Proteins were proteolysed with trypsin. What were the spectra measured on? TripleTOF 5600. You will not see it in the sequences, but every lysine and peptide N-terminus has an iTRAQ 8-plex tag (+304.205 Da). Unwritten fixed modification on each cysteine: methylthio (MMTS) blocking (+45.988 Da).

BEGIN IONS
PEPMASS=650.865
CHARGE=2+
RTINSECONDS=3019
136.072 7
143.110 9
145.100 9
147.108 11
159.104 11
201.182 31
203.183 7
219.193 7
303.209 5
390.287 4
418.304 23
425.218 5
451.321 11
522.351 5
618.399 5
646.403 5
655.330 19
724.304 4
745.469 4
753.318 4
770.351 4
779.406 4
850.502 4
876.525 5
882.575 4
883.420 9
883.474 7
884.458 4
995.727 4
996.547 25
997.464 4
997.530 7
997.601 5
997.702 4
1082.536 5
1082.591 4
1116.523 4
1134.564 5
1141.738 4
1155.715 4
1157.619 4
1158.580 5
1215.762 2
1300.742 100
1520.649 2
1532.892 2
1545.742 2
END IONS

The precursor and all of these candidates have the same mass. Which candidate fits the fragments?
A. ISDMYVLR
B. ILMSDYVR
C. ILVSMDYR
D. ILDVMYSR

Answer: D
Per candidate, the matched b and y ions number 2 for A, 3 for B, 3 for C and 8 for D.

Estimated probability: 98%
What each peak is: b1 (418.30), y3 (425.22), b3 (646.40), y5 (655.33), b4 (745.47), y6-NH3 (753.32), y6 (770.35), b5 (876.53), y7 (883.42)